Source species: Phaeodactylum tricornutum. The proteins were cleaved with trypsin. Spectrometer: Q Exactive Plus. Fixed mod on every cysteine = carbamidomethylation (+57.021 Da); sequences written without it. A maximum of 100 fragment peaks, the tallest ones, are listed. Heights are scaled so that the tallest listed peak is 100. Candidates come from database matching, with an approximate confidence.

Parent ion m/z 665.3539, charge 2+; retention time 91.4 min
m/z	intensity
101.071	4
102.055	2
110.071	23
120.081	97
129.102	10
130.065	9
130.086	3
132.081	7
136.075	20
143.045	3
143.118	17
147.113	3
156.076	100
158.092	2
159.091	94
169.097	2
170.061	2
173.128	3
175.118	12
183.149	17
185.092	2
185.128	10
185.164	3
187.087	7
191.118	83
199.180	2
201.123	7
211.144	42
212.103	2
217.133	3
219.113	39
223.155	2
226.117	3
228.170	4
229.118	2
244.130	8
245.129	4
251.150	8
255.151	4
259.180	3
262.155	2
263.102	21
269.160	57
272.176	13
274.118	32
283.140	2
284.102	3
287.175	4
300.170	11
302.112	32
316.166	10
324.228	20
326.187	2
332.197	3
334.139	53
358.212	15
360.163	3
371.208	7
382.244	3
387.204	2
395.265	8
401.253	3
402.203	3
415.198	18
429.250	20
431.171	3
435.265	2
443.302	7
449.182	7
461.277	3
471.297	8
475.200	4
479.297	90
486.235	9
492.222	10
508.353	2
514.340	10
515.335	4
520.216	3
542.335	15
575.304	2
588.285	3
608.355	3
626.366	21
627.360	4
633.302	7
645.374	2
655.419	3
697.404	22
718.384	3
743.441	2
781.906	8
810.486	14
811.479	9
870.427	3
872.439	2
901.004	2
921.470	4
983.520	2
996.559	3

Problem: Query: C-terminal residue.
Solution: Histidine (H)

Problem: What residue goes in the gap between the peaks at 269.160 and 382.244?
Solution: That is a gap of 113.084, so it matches leucine or isoleucine (L/I) (residue mass 113.084).

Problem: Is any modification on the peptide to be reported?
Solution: No, there is none to report.

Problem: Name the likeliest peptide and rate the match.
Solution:
- AFDWLAFPLLH (99%)

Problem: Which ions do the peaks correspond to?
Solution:
156.076  y1
120.081  Imm-F
159.091  Imm-W
479.297  y4
191.118  a2
269.160  y2
334.139  b3
211.144  int PL
219.113  b2
302.112  int DW
274.118  int DW-CO
110.071  Imm-H
697.404  y6
263.102  int FD
626.366  y5
324.228  int PLL
429.250  int LAFP
415.198  int DWL
183.149  int PL-CO
358.212  int FPL
810.486  y7
272.176  int WL-CO
300.170  int WL
316.166  int AFP
492.222  a4
185.128  int LA
486.235  int DWLA
471.297  int FPLL
251.150  y2-H2O
371.208  int WLA
633.302  b5
449.182  int FDW
245.129  int FP
520.216  b4
996.559  y8
332.197  int LAF
382.244  y3
217.133  int FP-CO

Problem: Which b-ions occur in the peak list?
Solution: b2, b3, b4 and b5.